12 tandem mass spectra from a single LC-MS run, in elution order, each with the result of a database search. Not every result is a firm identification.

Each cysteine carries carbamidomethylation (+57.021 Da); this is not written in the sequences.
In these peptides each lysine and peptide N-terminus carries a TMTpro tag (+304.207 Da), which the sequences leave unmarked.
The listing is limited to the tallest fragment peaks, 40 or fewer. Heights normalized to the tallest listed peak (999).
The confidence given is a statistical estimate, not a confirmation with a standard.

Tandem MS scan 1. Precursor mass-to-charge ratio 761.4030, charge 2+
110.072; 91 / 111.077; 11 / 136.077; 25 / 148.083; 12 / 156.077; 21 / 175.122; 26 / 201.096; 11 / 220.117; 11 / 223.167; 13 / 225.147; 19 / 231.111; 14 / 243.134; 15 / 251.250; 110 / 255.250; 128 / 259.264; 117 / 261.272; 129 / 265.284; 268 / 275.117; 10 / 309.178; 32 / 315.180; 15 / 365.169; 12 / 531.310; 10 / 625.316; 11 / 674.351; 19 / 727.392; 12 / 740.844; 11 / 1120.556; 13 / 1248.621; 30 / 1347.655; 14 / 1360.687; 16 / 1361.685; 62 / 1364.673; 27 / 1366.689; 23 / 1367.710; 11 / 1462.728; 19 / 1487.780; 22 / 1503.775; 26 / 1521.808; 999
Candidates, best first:
1. TSYAQHQQVR, 90%
Calculated mass: 1520.8020 Da
Precursor mass error: -6.9 ppm
Measured neutral mass: 1520.791 Da
Fragment annotation: {"immonium H": 110.072, "immonium H M+1": 111.077, "immonium Y": 136.077, "y(1)": 175.122, "b(9)(2+)": 674.351, "b(4)": 727.392, "b(7)": 1120.556, "b(8)": 1248.621, "p": 1521.808}

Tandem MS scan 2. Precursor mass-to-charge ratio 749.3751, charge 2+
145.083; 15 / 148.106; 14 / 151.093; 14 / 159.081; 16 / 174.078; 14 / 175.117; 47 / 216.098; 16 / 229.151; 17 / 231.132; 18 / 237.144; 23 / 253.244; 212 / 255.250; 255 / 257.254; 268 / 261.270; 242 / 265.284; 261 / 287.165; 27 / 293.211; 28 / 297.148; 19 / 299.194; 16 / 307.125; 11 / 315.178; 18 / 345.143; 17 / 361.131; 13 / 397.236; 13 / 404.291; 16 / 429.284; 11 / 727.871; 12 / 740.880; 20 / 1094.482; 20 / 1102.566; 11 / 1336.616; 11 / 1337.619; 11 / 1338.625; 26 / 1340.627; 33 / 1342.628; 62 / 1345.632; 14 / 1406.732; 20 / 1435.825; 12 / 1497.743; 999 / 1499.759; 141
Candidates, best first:
1. VVNTQMCGER, 60%
2. none of these, 40%
Measured neutral mass: 1496.736 Da
Fragment annotation: {"y(1)": 175.117, "y(9)": 1094.482, "p": 1497.743}

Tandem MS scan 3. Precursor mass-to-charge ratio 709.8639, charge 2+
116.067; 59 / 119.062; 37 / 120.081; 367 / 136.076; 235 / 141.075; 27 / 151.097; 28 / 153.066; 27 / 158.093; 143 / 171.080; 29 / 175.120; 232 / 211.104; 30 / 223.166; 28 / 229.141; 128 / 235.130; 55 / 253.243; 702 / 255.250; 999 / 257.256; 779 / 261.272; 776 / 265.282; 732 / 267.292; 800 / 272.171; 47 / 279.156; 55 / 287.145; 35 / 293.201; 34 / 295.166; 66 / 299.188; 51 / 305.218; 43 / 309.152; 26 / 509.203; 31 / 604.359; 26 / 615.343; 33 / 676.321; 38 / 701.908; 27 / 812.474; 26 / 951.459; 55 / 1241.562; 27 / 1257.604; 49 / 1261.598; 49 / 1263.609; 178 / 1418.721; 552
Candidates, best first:
1. YFQSTSEPR, 99%
Calculated mass: 1417.7162 Da
Precursor mass error: -2.1 ppm
Measured neutral mass: 1417.713 Da
Fragment annotation: {"immonium F": 120.081, "immonium Y": 136.076, "y(1)-NH3": 158.093, "y(1)": 175.120, "y(2)": 272.171, "b(2)": 615.343, "y(6)": 676.321, "y(8)": 951.459, "p": 1418.721}

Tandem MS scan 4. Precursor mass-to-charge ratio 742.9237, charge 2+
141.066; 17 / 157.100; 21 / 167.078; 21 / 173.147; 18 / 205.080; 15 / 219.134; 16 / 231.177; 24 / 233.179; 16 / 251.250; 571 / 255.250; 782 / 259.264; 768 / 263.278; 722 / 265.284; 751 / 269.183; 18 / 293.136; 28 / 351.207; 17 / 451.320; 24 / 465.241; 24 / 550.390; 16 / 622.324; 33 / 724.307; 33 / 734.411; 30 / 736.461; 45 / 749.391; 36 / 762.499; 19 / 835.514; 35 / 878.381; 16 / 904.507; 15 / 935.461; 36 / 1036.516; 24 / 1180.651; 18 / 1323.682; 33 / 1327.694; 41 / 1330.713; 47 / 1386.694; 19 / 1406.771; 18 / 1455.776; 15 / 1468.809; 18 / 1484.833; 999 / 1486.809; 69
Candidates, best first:
1. CNAVGEVK, 90%
Calculated mass: 1483.8314 Da
Precursor mass error: +1.0 ppm
Measured neutral mass: 1483.833 Da
Fragment annotation: {"y(1)": 451.320, "b(1)": 465.241, "y(2)": 550.390, "a(3)": 622.324, "p-NH3(2+)": 734.411, "y(4)": 736.461, "b(4)": 749.391, "y(5)": 835.514, "b(6)": 935.461, "p": 1484.833}

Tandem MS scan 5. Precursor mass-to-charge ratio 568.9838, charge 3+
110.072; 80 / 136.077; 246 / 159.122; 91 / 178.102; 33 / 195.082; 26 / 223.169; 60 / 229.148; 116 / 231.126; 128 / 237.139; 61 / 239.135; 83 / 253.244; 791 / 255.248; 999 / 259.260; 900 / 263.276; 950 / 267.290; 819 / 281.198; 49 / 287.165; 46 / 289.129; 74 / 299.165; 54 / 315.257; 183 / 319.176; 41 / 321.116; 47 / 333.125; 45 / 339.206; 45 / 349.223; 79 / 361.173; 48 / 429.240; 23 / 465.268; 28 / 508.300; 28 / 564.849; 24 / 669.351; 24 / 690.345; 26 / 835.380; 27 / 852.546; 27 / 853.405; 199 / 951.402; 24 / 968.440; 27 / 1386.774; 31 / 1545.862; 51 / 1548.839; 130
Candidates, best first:
1. KDYLEESGR, 90%
Calculated mass: 1703.9339 Da
Precursor mass error: -2.6 ppm
Measured neutral mass: 1703.930 Da
Fragment annotation: {"immonium Y": 136.077, "y(5)(2+)": 289.129, "y(3)": 319.176, "b(3)(2+)": 508.300, "b(4)(2+)": 564.849, "y(6)": 690.345, "y(7)-H2O": 835.380, "b(2)": 852.546, "y(7)": 853.405, "y(8)-NH3": 951.402, "y(8)": 968.440, "b(6)": 1386.774}

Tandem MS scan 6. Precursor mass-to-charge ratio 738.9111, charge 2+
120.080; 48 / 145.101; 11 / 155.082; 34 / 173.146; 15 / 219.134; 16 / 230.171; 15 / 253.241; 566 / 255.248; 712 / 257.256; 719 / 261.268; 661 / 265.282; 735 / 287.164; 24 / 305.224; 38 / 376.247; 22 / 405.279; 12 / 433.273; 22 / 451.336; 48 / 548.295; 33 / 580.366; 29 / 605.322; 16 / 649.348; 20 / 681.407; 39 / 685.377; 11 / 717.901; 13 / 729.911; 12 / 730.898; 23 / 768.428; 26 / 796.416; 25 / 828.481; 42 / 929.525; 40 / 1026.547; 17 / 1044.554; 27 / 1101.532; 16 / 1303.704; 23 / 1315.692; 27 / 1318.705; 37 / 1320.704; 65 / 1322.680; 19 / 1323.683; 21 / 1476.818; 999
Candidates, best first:
1. QDTFTEK, 90%
Calculated mass: 1475.8117 Da
Precursor mass error: -2.7 ppm
Measured neutral mass: 1475.808 Da
Fragment annotation: {"immonium F": 120.080, "a(1)": 405.279, "b(1)": 433.273, "b(2)": 548.295, "y(2)": 580.366, "b(3)": 649.348, "y(3)": 681.407, "p-H2O(2+)": 729.911, "b(4)": 796.416, "y(4)": 828.481, "y(5)": 929.525, "y(6)-H2O": 1026.547, "y(6)": 1044.554, "p": 1476.818}

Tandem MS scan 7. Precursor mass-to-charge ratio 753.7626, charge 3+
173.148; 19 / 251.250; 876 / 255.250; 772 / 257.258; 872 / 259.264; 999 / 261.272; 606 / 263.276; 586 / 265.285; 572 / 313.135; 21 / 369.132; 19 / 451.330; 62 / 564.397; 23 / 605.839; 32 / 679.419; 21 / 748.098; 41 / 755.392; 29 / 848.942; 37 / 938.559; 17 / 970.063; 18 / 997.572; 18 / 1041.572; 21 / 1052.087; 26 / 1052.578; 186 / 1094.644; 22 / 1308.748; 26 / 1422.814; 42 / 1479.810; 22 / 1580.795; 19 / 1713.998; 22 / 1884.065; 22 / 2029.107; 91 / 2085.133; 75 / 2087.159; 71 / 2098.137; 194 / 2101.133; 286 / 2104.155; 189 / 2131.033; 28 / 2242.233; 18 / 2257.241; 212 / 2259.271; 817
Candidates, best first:
1. NQKDDVNGTDLK, 90%
Calculated mass: 2258.2688 Da
Precursor mass error: -1.3 ppm
Measured neutral mass: 2258.266 Da
Fragment annotation: {"y(2)": 564.397, "y(3)": 679.419, "p-NH3(3+)": 748.098, "b(4)": 1094.644, "b(6)": 1308.748, "b(8)": 1479.810, "p": 2259.271}

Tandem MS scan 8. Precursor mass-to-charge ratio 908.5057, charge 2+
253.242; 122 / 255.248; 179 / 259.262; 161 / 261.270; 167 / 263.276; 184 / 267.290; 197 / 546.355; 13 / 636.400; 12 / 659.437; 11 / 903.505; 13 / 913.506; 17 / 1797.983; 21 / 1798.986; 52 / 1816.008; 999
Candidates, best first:
1. QILEDNYGQK, 90%
Calculated mass: 1815.0024 Da
Precursor mass error: -3.0 ppm
Measured neutral mass: 1814.997 Da
Fragment annotation: {"b(2)": 546.355, "y(3)": 636.400, "b(3)": 659.437, "b(5)": 903.505, "y(5)": 913.506, "p": 1816.008}

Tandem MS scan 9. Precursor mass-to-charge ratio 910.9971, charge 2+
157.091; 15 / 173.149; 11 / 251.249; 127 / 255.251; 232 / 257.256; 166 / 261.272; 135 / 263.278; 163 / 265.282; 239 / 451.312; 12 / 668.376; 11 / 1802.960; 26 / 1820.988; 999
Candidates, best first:
1. VSEGGSSSIDFK, 60%
2. none of these, 40%
Measured neutral mass: 1819.980 Da
Fragment annotation: {"y(1)": 451.312, "p": 1820.988}

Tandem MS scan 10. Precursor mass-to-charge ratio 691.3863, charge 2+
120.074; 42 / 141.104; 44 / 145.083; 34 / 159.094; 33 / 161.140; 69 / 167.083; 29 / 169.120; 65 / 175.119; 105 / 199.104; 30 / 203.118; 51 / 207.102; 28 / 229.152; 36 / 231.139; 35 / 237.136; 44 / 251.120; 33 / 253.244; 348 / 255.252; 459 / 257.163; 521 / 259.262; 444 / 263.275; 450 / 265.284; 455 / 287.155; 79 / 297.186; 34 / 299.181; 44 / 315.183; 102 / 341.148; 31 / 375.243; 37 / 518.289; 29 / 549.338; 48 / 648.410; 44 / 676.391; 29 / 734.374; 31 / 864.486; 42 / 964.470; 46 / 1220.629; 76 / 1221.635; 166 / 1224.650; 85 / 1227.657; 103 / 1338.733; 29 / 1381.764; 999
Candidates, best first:
1. LMVSELETR, 90%
Calculated mass: 1380.7607 Da
Precursor mass error: -1.9 ppm
Measured neutral mass: 1380.758 Da
Fragment annotation: {"y(1)": 175.119, "y(4)": 518.289, "b(2)": 549.338, "b(3)": 648.410, "y(6)": 734.374, "b(5)": 864.486, "y(8)": 964.470, "p": 1381.764}

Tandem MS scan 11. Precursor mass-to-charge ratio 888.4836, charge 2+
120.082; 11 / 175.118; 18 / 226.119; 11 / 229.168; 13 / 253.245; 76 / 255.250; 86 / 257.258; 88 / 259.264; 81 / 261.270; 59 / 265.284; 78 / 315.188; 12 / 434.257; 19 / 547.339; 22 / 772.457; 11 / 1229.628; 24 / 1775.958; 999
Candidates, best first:
1. ELPQFATGENLPR, 90%
Calculated mass: 1774.9538 Da
Precursor mass error: -0.7 ppm
Measured neutral mass: 1774.953 Da
Fragment annotation: {"immonium F": 120.082, "y(1)": 175.118, "b(1)": 434.257, "b(2)": 547.339, "b(4)": 772.457, "y(11)": 1229.628, "p": 1775.958}

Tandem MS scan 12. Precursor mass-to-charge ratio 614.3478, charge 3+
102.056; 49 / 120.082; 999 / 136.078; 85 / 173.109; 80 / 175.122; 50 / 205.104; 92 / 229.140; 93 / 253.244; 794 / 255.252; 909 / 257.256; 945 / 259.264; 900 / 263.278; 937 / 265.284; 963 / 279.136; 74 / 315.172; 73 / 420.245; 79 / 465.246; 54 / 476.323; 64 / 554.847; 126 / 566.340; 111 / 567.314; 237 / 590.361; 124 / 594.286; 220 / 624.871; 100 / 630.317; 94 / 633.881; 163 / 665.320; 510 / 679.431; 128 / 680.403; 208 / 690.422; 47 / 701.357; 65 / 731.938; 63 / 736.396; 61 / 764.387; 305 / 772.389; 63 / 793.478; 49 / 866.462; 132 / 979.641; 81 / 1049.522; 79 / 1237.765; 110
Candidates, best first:
1. CEAVVADILDK, 90%
Calculated mass: 1840.0261 Da
Precursor mass error: -2.5 ppm
Measured neutral mass: 1840.022 Da
Fragment annotation: {"immonium E": 102.056, "b(1)": 465.246, "y(2)": 566.340, "b(2)": 594.286, "b(3)": 665.320, "y(3)": 679.431, "a(4)": 736.396, "b(4)": 764.387, "b(7)": 1049.522}

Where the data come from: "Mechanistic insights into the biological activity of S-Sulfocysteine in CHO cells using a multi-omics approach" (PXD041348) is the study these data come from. Organism of origin: Cricetulus griseus. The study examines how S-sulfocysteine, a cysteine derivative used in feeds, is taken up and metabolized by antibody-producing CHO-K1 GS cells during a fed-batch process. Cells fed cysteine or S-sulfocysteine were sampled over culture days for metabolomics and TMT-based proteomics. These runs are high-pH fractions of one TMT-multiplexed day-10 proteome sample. Cell pellets lysed in RIPA, reduced/alkylated, on-bead trypsin digestion (KingFisher), TMTpro 16plex labeling, mixed, high-pH reversed-phase fractionation; nanoLC on Aurora C18 column with timsTOF Pro in DDA-PASEF positive mode. Conditions of this sample: run type: fraction series; strain: CHO-K1 GS; material: cells; extract: tryptic peptides, high pH reversed-phase fraction; fraction: fraction 2. The proteins underwent trypsin digestion. MS used: timsTOF Pro.